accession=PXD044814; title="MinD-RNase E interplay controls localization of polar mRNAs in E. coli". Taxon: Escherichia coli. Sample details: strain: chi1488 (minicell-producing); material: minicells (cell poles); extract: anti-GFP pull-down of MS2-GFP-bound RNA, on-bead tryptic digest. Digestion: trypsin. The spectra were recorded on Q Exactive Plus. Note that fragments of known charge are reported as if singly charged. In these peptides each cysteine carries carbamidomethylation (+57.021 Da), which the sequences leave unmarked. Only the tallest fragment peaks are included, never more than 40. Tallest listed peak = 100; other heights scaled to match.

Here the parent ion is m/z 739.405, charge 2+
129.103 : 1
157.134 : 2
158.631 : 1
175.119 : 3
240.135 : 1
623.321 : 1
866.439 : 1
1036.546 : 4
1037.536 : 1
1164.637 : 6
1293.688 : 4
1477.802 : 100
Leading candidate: ALEKGIKDVSFDR
Assignment confidence: very strong, 99%
Mods: none
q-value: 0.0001
From protein: Large ribosomal subunit protein uL18 (rplR, P0C020)
Residues: 82-94
Measured neutral mass: 1476.795 Da
Stretches of unproven order: A1-L2, G5-I6, K7-D8, V9-D12
Fragment assignments:
precursor: 1477.802
y10: 1164.637
y11: 1293.688
y9: 1036.546
y1: 175.119
a2: 157.134
y5: 623.321
y7: 866.439